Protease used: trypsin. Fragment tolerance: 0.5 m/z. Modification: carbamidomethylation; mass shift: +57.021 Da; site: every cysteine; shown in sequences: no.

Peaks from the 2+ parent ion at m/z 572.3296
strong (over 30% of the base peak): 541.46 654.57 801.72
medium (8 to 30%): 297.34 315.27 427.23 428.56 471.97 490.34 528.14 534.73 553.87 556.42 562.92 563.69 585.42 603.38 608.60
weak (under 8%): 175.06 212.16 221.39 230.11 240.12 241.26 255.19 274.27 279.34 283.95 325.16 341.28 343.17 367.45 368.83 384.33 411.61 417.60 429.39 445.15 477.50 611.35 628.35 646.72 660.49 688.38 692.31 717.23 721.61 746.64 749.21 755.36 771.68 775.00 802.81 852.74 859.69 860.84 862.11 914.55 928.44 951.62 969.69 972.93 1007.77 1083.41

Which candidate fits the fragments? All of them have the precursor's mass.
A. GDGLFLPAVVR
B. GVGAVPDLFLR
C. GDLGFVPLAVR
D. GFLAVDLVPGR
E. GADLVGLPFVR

A (GDGLFLPAVVR). b and y ions that find a matching peak: 12 for A, 4 for B, 8 for C, 6 for D and 4 for E.

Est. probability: 99%
Labelled peaks: b3-18 (212.16); b3 (230.11); y2 (274.27); a4 (315.27); b4-18 (325.16); b4 (343.17); b5 (490.34); y5 (541.46); precursor-18^2 (563.69); b6-18 (585.42); b6 (603.38); y6 (654.57); y7 (801.72); y7+i (802.81); b10-18 (951.62); b10 (969.69)